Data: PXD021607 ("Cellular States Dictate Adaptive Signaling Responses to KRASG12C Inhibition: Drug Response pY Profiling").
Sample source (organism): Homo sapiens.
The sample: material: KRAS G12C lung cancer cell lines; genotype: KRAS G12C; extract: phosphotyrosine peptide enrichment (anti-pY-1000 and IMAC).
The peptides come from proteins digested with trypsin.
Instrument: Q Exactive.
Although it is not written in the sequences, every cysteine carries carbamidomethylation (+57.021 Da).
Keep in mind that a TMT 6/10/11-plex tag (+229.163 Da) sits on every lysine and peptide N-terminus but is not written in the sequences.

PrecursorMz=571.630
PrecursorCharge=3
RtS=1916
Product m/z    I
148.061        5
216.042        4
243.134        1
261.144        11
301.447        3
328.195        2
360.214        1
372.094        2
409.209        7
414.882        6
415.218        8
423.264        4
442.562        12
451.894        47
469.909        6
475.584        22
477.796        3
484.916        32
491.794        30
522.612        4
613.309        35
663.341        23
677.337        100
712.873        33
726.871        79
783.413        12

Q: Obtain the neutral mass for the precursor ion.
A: 1711.868 Da, calculated as (m/z − 1.00728) × 3.

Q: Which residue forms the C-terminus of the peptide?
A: It is glutamate (E).

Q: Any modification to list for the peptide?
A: Yes. On the peptide: phosphorylation on Y5.

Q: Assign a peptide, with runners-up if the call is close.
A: {"EKEHY(+79.97)QVLE": "99%"}

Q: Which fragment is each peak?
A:
y1 148.061
y2 261.144
y3 360.214
b3²⁺ 423.264
b4²⁺ 491.794
b5²⁺ 613.309
b6²⁺ 677.337
b7²⁺ 726.871
b8²⁺ 783.413
y2-H2O 243.134
internal Y(+79.97)Q 372.094
immonium Y(ph) 216.042

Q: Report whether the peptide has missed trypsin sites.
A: Missed cleavages: 1; C-terminal to K2.

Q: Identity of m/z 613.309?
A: Peak at m/z 613.309, assigned b5²⁺: the first 5 residues (EKEHY), charge 2+.

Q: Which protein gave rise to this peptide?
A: Kinectin (KTN1, Q86UP2), residues 1349 to 1357.

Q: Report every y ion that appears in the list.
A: y1, y2 and y3.